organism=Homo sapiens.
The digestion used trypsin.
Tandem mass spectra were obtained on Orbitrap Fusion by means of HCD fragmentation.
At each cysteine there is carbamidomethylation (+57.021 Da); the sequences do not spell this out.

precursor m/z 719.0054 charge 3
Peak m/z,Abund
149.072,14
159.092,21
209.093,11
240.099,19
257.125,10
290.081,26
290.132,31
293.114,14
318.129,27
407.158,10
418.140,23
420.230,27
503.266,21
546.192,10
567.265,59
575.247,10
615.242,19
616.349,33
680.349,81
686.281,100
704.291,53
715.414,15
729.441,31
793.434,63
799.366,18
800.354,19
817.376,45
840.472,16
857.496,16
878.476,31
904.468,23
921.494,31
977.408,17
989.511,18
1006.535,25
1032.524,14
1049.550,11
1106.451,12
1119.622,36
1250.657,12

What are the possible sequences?
EPYENAICEQQLIM(+15.99)CIK (0.99)

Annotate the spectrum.
209.093 b2-H2O | 257.125 int(QQ) | 290.081 int(CE) | 293.114 int(YE) | 407.158 int(YEN) | 418.140 int(CEQ) | 420.230 y3 | 503.266 y4-CH4SO | 567.265 y4 | 575.247 int(PYENA) | 615.242 b5-H2O | 616.349 y5-CH4SO | 680.349 y5 | 686.281 b6-H2O | 704.291 b6 | 729.441 y6-CH4SO | 793.434 y6 | 799.366 b7-H2O | 800.354 b7-NH3 | 817.376 b7 | 857.496 y7-CH4SO | 904.468 y7-NH3 | 921.494 y7 | 977.408 b8 | 1032.524 y8-NH3 | 1049.550 y8 | 1106.451 b9
Looks chimeric with: WMIQYNNLNLK (2+, m/z 718.88): 318.129 b2 | 715.414 y6 | 878.476 y7 | 1006.535 y8 | 1119.622 y9 | 1250.657 y10